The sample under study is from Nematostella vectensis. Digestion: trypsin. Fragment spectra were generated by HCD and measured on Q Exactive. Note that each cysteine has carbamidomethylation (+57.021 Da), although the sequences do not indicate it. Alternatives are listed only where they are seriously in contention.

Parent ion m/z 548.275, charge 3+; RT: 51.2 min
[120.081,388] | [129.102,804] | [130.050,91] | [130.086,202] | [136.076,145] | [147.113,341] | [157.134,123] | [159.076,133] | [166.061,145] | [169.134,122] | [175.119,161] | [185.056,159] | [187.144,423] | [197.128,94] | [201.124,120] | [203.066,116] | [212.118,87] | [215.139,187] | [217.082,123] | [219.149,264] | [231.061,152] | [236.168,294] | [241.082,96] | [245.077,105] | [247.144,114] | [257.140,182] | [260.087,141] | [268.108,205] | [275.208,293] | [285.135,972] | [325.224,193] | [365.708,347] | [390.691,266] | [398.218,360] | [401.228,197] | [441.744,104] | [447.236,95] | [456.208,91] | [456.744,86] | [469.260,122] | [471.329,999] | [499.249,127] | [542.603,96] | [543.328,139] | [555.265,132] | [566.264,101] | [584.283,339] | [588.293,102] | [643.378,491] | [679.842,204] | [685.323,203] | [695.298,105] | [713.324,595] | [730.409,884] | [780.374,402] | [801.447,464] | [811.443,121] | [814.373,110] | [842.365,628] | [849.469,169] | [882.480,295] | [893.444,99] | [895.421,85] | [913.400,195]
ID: FHLADEEASGDPVKK
Estimated confidence: 99%
Lower-ranked matches: none in contention
Modified residues: none; Intensity explained: 68%; Bonds covered: 12 of 14; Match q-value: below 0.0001; Organism: Nematostella vectensis; Order not shown by the fragments: G10-D11, P12-V13
Assignments: y1 +K (147.113); y2 +K (275.208); y4 +PV (471.329); y4^2 (236.168); y6 +GD (643.378); y7 +S (730.409); y7^2 (365.708); y8 +A (801.447); y8^2 (401.228); y13^2 (679.842); y14^3 +H (499.249); b2 +FH (285.135); b3 +L (398.218); b4 +A (469.260); b5 +D (584.283); b6 +E (713.324); b7 +E (842.365); b8 +A (913.400); y1-H2O (129.102); y1-NH3 (130.086); y9-H2O^2 (456.744); a2 (257.140); a7 (814.373); parent-NH3^3 (542.603); internal AS (159.076); internal PV-CO (169.134); internal PV (197.128); internal DE-CO (217.082); internal DE (245.077); internal SGD (260.087); internal PVK (325.224); imm F (120.081)